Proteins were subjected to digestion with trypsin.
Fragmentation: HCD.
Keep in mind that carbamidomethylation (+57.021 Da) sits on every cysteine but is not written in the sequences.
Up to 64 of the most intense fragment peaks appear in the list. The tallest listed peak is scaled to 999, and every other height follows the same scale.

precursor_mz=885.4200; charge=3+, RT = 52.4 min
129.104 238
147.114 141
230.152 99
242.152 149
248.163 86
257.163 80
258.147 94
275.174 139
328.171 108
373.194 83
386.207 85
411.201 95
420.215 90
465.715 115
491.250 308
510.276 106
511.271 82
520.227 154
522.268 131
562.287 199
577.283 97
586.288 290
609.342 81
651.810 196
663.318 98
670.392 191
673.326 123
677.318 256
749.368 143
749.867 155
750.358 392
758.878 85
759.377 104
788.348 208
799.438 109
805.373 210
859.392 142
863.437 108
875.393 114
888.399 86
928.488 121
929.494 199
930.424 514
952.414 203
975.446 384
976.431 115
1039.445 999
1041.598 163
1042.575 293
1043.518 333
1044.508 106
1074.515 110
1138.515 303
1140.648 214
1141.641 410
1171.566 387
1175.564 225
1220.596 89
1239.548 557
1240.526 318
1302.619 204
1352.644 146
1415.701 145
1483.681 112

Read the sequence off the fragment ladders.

Precursor m/z 885.4200, charge 3+, neutral mass 2653.238 Da.

The y ions, taken from the C-terminus, build up from water plus a proton (19.018):
y1 147.114: +128.096 = K
y2 275.174: +128.060 = Q
y4 491.250: +216.076 = a gap that fits D + T, or E + S (order open)
y5 562.287: +71.037 = A
y6 677.318: +115.031 = D
y7 805.373: +128.055 = Q
y8 952.414: +147.041 = M(+15.99)
y9 1039.445: +87.031 = S
y10 1138.515: +99.070 = V
y11 1239.548: +101.033 = T
y12 1352.644: +113.096 = L/I
y13 1483.681: +131.037 = M
What is left from the last y ion to MH+: 1170.56 = a gap (residues unknown)

From a start of one proton (1.007), the b ions read from the N-terminal end:
b2 230.152: +229.145 = a gap that fits K + T (order open)
b ion 673.326: +443.174 = a gap (residues unknown)
b ion 788.348: +115.022 = D
b ion 859.392: +71.044 = A
b ion 930.424: +71.032 = A
b ion 1043.518: +113.094 = L/I
b ion 1171.566: +128.048 = Q
b ion 1302.619: +131.053 = M
b ion 1415.701: +113.082 = L/I

So far the sequence reads [gap 229.145][gap 443.174]DAALQMLTVSM[+15.9949]QDA[gap 216.076]QK, with masses in place of the unread parts. L = Leu or Ile.

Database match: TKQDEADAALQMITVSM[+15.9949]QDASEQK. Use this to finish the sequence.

Gap 229.145 -> TK (229.143)
Gap 443.174 -> QDEA (443.165)
Gap 216.076 -> SE (216.075)
Calculated mass 2653.221 Da; observed 2653.238 Da.

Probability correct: 0.99
Peaks accounted for:
- 129.104: y1-H2O
- 147.114: y1
- 230.152: b2
- 242.152: internal LQ
- 257.163: y2-H2O
- 258.147: y2-NH3
- 275.174: y2
- 373.194: internal LQM
- 386.207: y3-H2O
- 465.715: b9^2
- 491.250: y4
- 520.227: y9^2
- 562.287: y5
- 577.283: b11-H2O^2
- 586.288: b11^2
- 651.810: b12^2
- 673.326: b6
- 677.318: y6
- 749.867: b14-H2O^2
- 750.358: b14-NH3^2
- 758.878: b14^2
- 759.377: b14^2 iso1
- 788.348: b7
- 805.373: y7
- 859.392: b8
- 930.424: b9
- 952.414: y8
- 975.446: y9-CH4SO
- 1039.445: y9
- 1043.518: b10
- 1074.515: y10-CH4SO
- 1138.515: y10
- 1171.566: b11
- 1175.564: y11-CH4SO
- 1239.548: y11
- 1302.619: b12
- 1352.644: y12
- 1415.701: b13
- 1483.681: y13